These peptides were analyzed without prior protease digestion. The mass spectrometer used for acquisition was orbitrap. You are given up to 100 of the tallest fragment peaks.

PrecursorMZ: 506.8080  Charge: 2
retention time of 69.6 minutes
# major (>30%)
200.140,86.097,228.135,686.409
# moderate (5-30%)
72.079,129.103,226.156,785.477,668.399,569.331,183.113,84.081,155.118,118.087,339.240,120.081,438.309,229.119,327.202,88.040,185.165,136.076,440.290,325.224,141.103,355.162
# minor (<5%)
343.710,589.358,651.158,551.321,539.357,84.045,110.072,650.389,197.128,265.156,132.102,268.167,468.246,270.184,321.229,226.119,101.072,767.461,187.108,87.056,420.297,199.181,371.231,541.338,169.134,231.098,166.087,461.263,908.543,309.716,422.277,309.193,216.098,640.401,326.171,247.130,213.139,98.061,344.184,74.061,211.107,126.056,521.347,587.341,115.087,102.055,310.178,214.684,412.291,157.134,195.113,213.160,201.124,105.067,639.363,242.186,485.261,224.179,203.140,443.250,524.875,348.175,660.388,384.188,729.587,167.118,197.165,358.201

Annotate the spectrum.
72.079 imm(V); 74.061 imm(T); 84.045 imm(E-H2O); 84.081 imm(K-NH3); 86.097 imm(L/I); 87.056 a1; 102.055 imm(E); 118.087 y1; 169.134 int VP-CO; 185.165 int IV-CO; 197.128 int VP; 200.140 a2; 211.107 b2-NH3; 213.160 int IV; 226.156 int PK; 228.135 b2; 229.119 y2-H2O; 231.098 int TE; 242.186 int KL; 247.130 y2; 268.167 b5-NH3²⁺; 309.193 b3-H2O; 310.178 b3-NH3; 325.224 int VPK; 326.171 int LTE-H2O; 327.202 b3; 339.240 int PKL; 343.710 y6²⁺; 344.184 int LTE; 348.175 y3; 438.309 int IVPK; 440.290 int PKLT; 443.250 y4-H2O; 461.263 y4; 569.331 int PKLTE; 589.358 y5; 668.399 y6-H2O; 686.409 y6; 767.461 y7-H2O; 785.477 y7

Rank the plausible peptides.
NIVPKLTEV (prob. 0.99)

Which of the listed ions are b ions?
b2 and b3.

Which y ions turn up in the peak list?
y1, y2, y3, y4, y5, y6 and y7.

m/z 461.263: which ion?
Ion y4 is the peak at m/z 461.263: the last 4 residues (LTEV), charge 1+.